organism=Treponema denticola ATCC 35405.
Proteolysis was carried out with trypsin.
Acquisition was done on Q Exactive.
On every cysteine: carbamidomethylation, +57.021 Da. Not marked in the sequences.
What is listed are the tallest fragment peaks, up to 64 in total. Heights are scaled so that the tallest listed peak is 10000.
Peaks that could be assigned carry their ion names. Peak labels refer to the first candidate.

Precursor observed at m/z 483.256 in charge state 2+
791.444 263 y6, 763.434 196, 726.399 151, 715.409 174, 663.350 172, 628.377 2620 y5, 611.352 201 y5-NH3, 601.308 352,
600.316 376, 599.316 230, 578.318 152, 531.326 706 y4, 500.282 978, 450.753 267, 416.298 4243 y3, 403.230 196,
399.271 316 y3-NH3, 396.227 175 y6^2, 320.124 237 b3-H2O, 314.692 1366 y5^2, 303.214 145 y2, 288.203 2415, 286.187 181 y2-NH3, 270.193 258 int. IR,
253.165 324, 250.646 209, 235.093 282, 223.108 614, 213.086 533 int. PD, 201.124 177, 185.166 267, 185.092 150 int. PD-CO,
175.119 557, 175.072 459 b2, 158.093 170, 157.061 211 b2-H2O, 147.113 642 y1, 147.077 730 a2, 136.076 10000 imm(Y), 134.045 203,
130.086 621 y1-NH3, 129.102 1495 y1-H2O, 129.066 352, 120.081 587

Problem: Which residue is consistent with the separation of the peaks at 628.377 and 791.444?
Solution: The spacing of 163.067 matches tyrosine (Y), whose residue mass is 163.063.

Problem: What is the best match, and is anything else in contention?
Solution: SSYPDIRK [almost certain, 99%]

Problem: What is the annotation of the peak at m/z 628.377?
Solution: Assignment for m/z 628.377: y5, i.e. the last 5 residues (PDIRK), charge 1+.

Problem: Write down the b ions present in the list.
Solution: b2.

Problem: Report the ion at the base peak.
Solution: m/z 136.076 is due to imm(Y), that is, the immonium ion of tyrosine.